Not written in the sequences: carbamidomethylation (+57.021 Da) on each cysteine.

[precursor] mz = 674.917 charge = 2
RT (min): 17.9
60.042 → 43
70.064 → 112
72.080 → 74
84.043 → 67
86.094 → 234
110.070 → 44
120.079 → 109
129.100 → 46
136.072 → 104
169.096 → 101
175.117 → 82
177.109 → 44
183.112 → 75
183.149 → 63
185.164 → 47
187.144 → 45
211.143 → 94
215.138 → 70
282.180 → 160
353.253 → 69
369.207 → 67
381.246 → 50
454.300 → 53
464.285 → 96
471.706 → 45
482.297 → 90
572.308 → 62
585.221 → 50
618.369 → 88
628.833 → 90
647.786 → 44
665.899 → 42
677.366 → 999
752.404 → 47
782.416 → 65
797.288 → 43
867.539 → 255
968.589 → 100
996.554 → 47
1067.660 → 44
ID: LPAVTPAQIVIAR
Estimated confidence: 0.99
Could also be: none
Modifications: none | Formula: C62H109N17O16 | Matched intensity: 43% | Bond coverage: 6 of 12 | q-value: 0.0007 | Neutral mass: 1347.819 Da
Assigned peaks:
60.042 → 43 <none>
70.064 → 112 <P immonium>
72.080 → 74 <V immonium>
84.043 → 67 <Q-NH3 immonium>
86.094 → 234 <L/I immonium>
110.070 → 44 <none>
120.079 → 109 <none>
129.100 → 46 <none>
136.072 → 104 <none>
169.096 → 101 <none>
175.117 → 82 <y1>
177.109 → 44 <none>
183.112 → 75 <none>
183.149 → 63 <a2>
185.164 → 47 <none>
187.144 → 45 <none>
211.143 → 94 <b2>
215.138 → 70 <none>
282.180 → 160 <b3>
353.253 → 69 <a4>
369.207 → 67 <none>
381.246 → 50 <b4>
454.300 → 53 <a5>
464.285 → 96 <b5-H2O>
471.706 → 45 <none>
482.297 → 90 <b5>
572.308 → 62 <none>
585.221 → 50 <none>
618.369 → 88 <y12++>
628.833 → 90 <none>
647.786 → 44 <none>
665.899 → 42 <none>
677.366 → 999 <none>
752.404 → 47 <none>
782.416 → 65 <none>
797.288 → 43 <none>
867.539 → 255 <y8>
968.589 → 100 <y9>
996.554 → 47 <none>
1067.660 → 44 <y10>

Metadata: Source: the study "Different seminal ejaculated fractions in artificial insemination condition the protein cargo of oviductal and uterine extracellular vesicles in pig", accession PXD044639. Sampled organism(s): Sus scrofa domesticus. Sample conditions: strain: Large White x Landrace crossbred sows; time: day 6 after onset of estrus or insemination; method: Agilent 6550 Q-TOF, reversed-phase C18, positive ESI, auto MS/MS. Proteins were cut into peptides with trypsin. Tandem mass spectra were obtained by CID.